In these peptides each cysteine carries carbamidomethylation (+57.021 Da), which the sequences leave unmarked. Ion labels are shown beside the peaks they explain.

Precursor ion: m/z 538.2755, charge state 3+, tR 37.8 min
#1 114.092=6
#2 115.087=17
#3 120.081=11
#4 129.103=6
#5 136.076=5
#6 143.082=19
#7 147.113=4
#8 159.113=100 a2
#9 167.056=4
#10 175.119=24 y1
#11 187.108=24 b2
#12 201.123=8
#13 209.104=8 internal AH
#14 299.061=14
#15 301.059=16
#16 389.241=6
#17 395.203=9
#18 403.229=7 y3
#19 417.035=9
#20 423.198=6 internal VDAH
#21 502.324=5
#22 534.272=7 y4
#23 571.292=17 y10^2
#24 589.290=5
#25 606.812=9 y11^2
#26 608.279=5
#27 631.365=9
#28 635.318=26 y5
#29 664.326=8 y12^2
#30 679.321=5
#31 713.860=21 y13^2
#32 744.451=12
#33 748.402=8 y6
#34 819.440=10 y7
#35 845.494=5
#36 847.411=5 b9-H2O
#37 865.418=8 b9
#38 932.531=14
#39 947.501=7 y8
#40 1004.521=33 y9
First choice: SVVDAHGQAITMLDR
Est. probability: 99%
Other candidates: nothing close
Modified residues: none
Elemental formula: C67H113N21O23S
Calculated monoisotopic mass: 1611.8039 Da
Mass error: +0.5 ppm
Backbone bonds with an ion: 12 of 14
Taxon: Frankia alni
Observed mass: 1611.805 Da
Probably mixed in: AASTLEIIEK, charge 2, m/z 537.80; its peaks: b2 143.082, y1 147.113, y3 389.241, y4 502.324, y5 631.365, y6 744.451, y7 845.494, y8 932.531

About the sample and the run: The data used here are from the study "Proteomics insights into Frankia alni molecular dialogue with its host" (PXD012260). The sample was prepared from Frankia alni ACN14a. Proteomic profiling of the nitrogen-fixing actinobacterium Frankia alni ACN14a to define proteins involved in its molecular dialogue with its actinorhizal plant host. Recorded for this sample: strain: ACN14a. The enzyme used for digestion was trypsin. MS used: Q Exactive.